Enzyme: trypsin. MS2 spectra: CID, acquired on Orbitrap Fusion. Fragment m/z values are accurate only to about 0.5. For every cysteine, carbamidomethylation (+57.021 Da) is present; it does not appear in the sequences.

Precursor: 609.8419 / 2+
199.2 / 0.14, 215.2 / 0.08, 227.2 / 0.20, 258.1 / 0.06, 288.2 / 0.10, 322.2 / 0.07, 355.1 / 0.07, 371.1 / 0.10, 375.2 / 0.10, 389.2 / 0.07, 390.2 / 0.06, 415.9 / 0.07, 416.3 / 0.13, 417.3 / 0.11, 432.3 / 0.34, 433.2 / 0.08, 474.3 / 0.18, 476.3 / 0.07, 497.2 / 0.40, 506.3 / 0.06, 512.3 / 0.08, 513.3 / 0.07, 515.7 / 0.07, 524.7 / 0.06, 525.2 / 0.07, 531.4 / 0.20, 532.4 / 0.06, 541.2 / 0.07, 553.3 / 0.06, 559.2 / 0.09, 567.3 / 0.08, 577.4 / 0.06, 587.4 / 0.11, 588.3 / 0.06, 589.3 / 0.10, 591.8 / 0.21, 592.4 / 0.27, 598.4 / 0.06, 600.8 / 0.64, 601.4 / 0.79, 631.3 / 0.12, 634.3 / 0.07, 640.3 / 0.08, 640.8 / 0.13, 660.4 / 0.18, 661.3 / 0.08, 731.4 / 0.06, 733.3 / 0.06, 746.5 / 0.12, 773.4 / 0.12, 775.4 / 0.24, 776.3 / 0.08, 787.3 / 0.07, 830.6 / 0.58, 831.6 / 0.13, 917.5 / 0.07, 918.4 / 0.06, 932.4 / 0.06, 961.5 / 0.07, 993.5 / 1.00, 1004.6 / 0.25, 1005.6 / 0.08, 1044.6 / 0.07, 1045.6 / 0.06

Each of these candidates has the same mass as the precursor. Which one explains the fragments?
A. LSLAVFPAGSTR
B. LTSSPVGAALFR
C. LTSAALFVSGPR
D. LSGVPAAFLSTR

B, namely LTSSPVGAALFR. b and y ions matched in the spectrum: 5 for A, 13 for B, 8 for C and 6 for D.

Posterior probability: 0.99
Fragment annotation: {"parent-18^2+": 600.8, "y8": 830.6, "y10": 1004.6, "y8 isotope": 831.6, "b4-18": 371.1, "y5-18": 559.2, "b2": 215.2, "y10 isotope": 1005.6, "b6-18": 567.3, "y2": 322.2, "y8^2+": 415.9, "y6": 634.3, "y9": 917.5, "b4": 389.2, "b11": 1044.6, "y5": 577.4, "y7": 733.3, "y4": 506.3, "y11^2+": 553.3}